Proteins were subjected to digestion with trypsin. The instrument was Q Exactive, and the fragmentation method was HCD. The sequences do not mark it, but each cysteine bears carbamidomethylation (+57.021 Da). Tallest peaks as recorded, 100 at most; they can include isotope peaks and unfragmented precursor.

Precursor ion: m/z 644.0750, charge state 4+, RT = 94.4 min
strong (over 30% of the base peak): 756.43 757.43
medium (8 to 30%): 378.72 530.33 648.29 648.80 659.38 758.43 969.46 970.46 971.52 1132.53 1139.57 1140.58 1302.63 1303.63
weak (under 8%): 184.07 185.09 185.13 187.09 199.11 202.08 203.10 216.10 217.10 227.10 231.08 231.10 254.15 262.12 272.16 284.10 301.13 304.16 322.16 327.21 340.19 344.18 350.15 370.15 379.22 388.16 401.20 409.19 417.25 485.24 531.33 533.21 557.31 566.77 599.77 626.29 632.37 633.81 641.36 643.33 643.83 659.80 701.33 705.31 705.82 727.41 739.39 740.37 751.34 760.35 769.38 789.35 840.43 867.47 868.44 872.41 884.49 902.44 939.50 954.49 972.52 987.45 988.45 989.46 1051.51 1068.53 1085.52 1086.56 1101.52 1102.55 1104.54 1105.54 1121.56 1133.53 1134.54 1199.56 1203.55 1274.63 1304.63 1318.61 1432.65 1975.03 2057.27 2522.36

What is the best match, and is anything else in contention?
AVTELGRPDAEYWNSQPEILER
Posterior probability: 99%

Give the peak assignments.
184.07 internal-NS-H2O, 199.11 internal-PE-CO, 202.08 internal-NS, 203.10 internal-TE-CO, 216.10 internal-SQ, 227.10 internal-PE, 231.10 internal-TE, 254.15 b3-H2O, 272.16 b3, 301.13 internal-WN, 304.16 y2, 322.16 internal-YW-CO, 340.19 internal-PEI, 344.18 internal-TEL, 350.15 internal-YW, 370.15 internal-WNS-H2O, 378.72 y6 2+, 379.22 y6 2+ iso1, 388.16 internal-WNS, 401.20 b4, 417.25 y3, 530.33 y4, 531.33 y4 iso1, 641.36 y5-H2O, 659.38 y5, 727.41 b7, 756.43 y6, 757.43 y6 iso1, 758.43 y6 iso2, 867.47 y7-NH3, 884.49 y7, 939.50 b9, 954.49 y8-NH3, 971.52 y8, 972.52 y8 iso1, 1068.53 y9-NH3, 1121.56 b11-H2O, 1139.57 b11, 1140.58 b11 iso1, 1274.63 a12, 1302.63 b12, 1303.63 b12 iso1, 1304.63 b12 iso2

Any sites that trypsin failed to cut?
No missed cleavages.

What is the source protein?
H-2 class II histocompatibility antigen, A-D beta chain (H2-Ab1, P01921), residues 76 to 97 (other genes whose proteins hold it: 5).